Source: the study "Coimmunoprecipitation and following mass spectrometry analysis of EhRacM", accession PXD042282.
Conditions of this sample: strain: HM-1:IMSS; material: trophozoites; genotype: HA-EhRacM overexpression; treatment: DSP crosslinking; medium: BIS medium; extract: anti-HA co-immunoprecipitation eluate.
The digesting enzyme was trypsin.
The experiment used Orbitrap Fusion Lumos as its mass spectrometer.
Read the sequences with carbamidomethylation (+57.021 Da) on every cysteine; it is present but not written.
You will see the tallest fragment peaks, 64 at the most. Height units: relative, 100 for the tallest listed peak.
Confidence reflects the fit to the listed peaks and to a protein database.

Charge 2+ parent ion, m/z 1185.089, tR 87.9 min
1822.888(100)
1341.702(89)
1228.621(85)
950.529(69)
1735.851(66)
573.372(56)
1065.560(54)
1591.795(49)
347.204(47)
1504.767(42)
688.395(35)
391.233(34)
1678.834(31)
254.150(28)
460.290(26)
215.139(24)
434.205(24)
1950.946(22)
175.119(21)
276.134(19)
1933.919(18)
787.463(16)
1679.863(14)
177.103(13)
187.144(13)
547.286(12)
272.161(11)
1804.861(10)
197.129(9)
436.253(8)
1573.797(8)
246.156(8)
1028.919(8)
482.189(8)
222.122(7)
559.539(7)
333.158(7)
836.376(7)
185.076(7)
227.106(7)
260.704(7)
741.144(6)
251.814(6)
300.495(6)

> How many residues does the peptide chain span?
The peptide is 21 residues long.

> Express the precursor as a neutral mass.
2368.163 Da; that is (m/z − 1.00728) times 2.

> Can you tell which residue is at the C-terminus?
Arginine [R].

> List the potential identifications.
ITGFQSGSSYLYDYVDLITAR
Posterior probability: 99%

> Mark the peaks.
175.119 is y1, 246.156 is y2, 347.204 is y3, 460.290 is y4, 573.372 is y5, 688.395 is y6, 787.463 is y7, 950.529 is y8, 1065.560 is y9, 1228.621 is y10, 1341.702 is y11, 1504.767 is y12, 1591.795 is y13, 1678.834 is y14, 1735.851 is y15, 1822.888 is y16, 1950.946 is y17, 215.139 is b2, 272.161 is b3, 547.286 is b5, 1573.797 is y13-H2O, 1804.861 is y16-H2O, 1933.919 is y17-NH3, 197.129 is b2-H2O, 254.150 is b3-H2O, 187.144 is a2, 276.134 is int. FQ, 333.158 is int. GFQ, 434.205 is int. TGFQ

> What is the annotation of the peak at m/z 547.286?
Ion: b5. m/z: 547.286. Corresponds to the first 5 residues (ITGFQ), charge 1+.